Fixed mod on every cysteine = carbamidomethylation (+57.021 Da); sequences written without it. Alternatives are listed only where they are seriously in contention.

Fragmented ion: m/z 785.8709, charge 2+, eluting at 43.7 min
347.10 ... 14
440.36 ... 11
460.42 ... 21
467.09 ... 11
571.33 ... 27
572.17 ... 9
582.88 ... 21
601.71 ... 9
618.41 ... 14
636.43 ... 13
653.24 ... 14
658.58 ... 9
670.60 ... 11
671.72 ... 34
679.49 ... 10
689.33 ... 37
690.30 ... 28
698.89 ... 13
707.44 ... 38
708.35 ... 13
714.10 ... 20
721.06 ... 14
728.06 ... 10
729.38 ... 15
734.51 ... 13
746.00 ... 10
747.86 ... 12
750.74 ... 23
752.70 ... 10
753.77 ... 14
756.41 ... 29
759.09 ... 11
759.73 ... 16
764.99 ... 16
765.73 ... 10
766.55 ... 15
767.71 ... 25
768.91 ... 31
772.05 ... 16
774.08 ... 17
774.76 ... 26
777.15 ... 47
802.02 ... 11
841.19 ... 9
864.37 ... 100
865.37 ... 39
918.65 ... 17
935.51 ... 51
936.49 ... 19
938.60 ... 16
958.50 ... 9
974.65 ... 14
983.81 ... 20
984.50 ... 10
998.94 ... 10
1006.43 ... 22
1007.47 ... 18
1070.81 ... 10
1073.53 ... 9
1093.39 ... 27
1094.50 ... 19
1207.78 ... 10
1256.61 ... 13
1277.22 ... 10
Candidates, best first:
1. NYSLSAAPNGEEYR, probability 0.99
Modifications: none
Elemental formula: C67H99N19O25
Precursor error: +13.6 ppm
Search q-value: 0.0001
Observed mass: 1569.727 Da
Residues the ladder does not order: N1-L4, P8-N9, G10-R14
Fragment annotation:
m/z 347.10: b3-H2O
m/z 460.42: b4-H2O
m/z 618.41: b6-H2O
m/z 636.43: b6
m/z 653.24: y5
m/z 689.33: b7-H2O
m/z 707.44: b7
m/z 708.35: b7 M+1
m/z 777.15: parent-H2O++
m/z 864.37: y7
m/z 865.37: y7 M+1
m/z 918.65: b9
m/z 935.51: y8
m/z 936.49: y8 M+1
m/z 958.50: b10-NH3
m/z 1006.43: y9
m/z 1007.47: y9 M+1
m/z 1093.39: y10
m/z 1094.50: y10 M+1

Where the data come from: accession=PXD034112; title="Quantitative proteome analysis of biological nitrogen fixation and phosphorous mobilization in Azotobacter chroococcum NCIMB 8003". Proteins were subjected to digestion with trypsin. MS2 spectra: CID, acquired on Orbitrap Fusion. Low-resolution MS/MS; allow 0.5 m/z on fragment masses.